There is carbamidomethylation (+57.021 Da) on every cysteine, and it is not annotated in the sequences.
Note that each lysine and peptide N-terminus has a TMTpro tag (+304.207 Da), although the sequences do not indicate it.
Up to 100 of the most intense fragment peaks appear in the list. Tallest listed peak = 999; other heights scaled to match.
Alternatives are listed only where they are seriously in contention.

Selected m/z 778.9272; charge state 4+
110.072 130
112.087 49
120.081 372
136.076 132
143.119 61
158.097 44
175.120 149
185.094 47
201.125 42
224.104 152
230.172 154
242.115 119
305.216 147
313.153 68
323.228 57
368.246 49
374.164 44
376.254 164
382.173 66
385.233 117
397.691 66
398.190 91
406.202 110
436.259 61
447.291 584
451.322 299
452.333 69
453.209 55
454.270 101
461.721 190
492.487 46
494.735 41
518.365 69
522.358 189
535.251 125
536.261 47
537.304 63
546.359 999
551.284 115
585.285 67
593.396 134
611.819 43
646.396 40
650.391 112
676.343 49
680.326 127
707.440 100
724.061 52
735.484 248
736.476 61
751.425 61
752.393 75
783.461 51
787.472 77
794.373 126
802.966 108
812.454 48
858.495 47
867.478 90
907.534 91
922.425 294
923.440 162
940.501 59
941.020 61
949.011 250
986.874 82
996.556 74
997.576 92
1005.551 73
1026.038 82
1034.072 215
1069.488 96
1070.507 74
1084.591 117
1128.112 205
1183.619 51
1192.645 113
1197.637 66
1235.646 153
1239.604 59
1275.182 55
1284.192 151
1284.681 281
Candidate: AAVPSGASTGIYEALELRDGDKQR [99%]
Modified residues: only the fixed ones; Monoisotopic mass: 3111.6810 Da; Mass error: -0.4 ppm; Matched intensity: 50%; Backbone bonds with an ion: 15 of 23; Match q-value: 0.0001; From protein: Gamma-enolase (Eno2, P17183); Protein positions: 33-56; Protein's organism: Mus musculus; Precursor neutral mass: 3111.680 Da; Residues whose order the peaks leave open: S5-G6, A14-D19, G20-D21, K22-Q23
Identified fragments: immonium R-NH3 = 112.087, immonium Y = 136.076, y1 = 175.120, internal-PS = 185.094, internal-PSG-H2O = 224.104, internal-PSG = 242.115, intact tag = 305.216, internal-PSGA = 313.153, y3^2 = 368.246, b1 = 376.254, internal-IYE = 406.202, b2 = 447.291, y5^2 = 454.270, a3 = 518.365, b3 = 546.359, y3 = 735.484, y17^3 = 752.393, b6 = 787.472, y11^2 = 802.966, b7 = 858.495, y12^2 = 867.478, y5 = 907.534, y13-NH3^2 = 940.501, y13^2 = 949.011, y14-H2O^2 = 996.556, y14^2 = 1005.551, y15^2 = 1034.072, y16^2 = 1084.591, y17^2 = 1128.112, y19-NH3^2 = 1183.619, y20^2 = 1235.646, y21-H2O^2 = 1275.182, y21^2 = 1284.192
Further peaks fit a co-eluting peptide: MDENEFVAVTSTNAAK, charge 3, m/z 779.07; its peaks: y1 = 451.322, y2 = 522.358, b2 = 551.284, y3 = 593.396, b3 = 680.326, y4 = 707.440, b4 = 794.373

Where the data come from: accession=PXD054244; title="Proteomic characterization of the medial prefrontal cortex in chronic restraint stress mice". The sample was sourced from Mus musculus. The sample: material: medial prefrontal cortex. Cleaved with trypsin. Spectrometer: Orbitrap Fusion Lumos.